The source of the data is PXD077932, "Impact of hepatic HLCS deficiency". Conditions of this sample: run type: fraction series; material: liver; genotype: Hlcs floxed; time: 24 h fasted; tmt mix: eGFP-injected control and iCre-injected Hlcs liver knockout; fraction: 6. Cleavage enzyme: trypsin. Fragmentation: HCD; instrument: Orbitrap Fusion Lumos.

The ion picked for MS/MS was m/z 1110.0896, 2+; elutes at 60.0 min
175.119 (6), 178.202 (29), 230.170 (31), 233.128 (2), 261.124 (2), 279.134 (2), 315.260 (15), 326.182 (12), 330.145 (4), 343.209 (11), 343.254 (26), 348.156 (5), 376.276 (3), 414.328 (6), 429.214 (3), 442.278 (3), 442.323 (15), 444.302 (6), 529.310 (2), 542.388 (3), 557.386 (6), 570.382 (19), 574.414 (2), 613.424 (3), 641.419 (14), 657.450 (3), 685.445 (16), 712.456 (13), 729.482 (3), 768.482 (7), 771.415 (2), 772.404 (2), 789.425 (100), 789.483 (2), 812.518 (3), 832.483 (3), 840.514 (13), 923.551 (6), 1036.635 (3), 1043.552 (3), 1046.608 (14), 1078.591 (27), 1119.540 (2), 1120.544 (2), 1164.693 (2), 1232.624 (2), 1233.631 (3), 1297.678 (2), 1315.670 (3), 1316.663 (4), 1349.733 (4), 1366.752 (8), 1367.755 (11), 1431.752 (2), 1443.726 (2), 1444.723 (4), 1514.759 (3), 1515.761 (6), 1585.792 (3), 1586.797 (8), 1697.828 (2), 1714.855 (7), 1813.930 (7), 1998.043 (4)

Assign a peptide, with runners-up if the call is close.
[TMT6plex]-LVQAAQM[Oxidation]LQSDPYSVPAR
Chance of being right: 0.99

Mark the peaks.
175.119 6 y1+
178.202 29 ?
230.170 31 whole tag
233.128 2 PY-CO internal
261.124 2 PY internal
279.134 2 ?
315.260 15 a1+
326.182 12 y3-NH3+
330.145 4 PYS-H2O internal
343.209 11 y3+
343.254 26 b1+
348.156 5 PYS internal
376.276 3 ?
414.328 6 a2+
429.214 3 ?
442.278 3 y4+
442.323 15 b2+
444.302 6 ?
529.310 2 y5+
542.388 3 a3+
557.386 6 ?
570.382 19 b3+
574.414 2 ?
613.424 3 a4+
641.419 14 b4+
657.450 3 ?
685.445 16 ?
712.456 13 b5+
729.482 3 ?
768.482 7 ?
771.415 2 y7-H2O+
772.404 2 y7-NH3+
789.425 100 y7+
789.483 2 ?
812.518 3 a6+
832.483 3 ?
840.514 13 b6+
923.551 6 b7-CH4SO+
1036.635 3 b8-CH4SO+
1043.552 3 ?
1046.608 14 ?
1078.591 27 ?
1119.540 2 y10+
1120.544 2 y10+ isotope
1164.693 2 b9-CH4SO+
1232.624 2 y11+
1233.631 3 y11+ isotope
1297.678 2 ?
1315.670 3 y12-CH4SO+
1316.663 4 y12-CH4SO+ isotope
1349.733 4 ?
1366.752 8 b11-CH4SO+
1367.755 11 b11-CH4SO+ isotope
1431.752 2 ?
1443.726 2 y13-CH4SO+
1444.723 4 ?
1514.759 3 y14-CH4SO+
1515.761 6 ?
1585.792 3 y15-CH4SO+
1586.797 8 ?
1697.828 2 ?
1714.855 7 ?
1813.930 7 ?
1998.043 4 ?

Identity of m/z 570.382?
The ion b3+ accounts for m/z 570.382: the first 3 residues (LVQ), charge 1+.

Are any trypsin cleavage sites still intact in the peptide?
No missed sites.

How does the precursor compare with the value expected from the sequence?
Referenced to the computed m/z of 1110.0882, the error is +1.2 ppm.